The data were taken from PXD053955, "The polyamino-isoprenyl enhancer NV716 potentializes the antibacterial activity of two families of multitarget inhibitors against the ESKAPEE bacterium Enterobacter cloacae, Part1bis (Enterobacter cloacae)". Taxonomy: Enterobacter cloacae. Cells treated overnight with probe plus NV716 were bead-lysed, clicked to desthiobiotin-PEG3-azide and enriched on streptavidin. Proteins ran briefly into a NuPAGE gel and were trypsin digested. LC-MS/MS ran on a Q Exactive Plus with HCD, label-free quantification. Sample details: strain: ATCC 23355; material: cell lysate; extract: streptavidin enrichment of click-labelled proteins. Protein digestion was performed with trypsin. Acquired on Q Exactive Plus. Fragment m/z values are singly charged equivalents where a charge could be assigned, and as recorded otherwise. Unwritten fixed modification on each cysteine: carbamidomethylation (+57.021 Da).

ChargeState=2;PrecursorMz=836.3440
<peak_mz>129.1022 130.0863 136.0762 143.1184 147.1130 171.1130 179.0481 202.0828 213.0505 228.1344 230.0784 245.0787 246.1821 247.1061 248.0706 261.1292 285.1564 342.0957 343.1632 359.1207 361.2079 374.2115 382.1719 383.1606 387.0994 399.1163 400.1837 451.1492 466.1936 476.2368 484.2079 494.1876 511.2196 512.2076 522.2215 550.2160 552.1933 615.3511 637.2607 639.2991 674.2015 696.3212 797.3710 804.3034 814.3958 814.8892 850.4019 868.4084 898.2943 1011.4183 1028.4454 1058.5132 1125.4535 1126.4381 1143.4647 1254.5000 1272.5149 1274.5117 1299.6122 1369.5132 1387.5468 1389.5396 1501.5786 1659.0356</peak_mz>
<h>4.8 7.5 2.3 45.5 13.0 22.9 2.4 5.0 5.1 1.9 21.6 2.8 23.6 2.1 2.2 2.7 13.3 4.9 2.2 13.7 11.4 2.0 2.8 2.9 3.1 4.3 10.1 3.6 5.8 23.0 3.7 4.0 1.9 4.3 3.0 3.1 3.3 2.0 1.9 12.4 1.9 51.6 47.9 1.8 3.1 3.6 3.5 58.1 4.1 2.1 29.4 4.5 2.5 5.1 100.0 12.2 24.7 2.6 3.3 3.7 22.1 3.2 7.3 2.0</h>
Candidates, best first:
- GLNDEN(deam)CATGYDDVK: 99%
Elemental formula: C67H102N18O30S
Intensity explained: 87%
Backbone bonds with an ion: 13 of 14
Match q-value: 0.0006
Species: Enterobacter cloacae
Precursor neutral mass: 1670.673 Da
What each peak is:
y(1)+ 147.1130
y(2)+ 246.1821
y(3)+ 361.2079
y(4)+ 476.2368
y(5)+ 639.2991
y(6)+ 696.3212
y(7)+ 797.3710
y(8)+ 868.4084
y(9)+ 1028.4454
y(10)+ 1143.4647
y(11)+ 1272.5149
y(12)+ 1387.5468
y(13)+ 1501.5786
b(2)+ 171.1130
b(3)+ 285.1564
b(4)+ 400.1837
y(1)-H2O+ 129.1022
y(1)-NH3+ 130.0863
y(8)-H2O+ 850.4019
y(9)-NH3+ 1011.4183
y(10)-H2O+ 1125.4535
y(10)-NH3+ 1126.4381
y(11)-H2O+ 1254.5000
y(12)-H2O+ 1369.5132
b(4)-H2O+ 382.1719
b(4)-NH3+ 383.1606
b(5)-H2O+ 511.2196
a(2)+ 143.1184
internal ND-CO 202.0828
internal LN 228.1344
internal ND 230.0784
internal DE 245.0787
internal LND 343.1632
internal NDE 359.1207
internal GYDD 451.1492
imm. Y 136.0762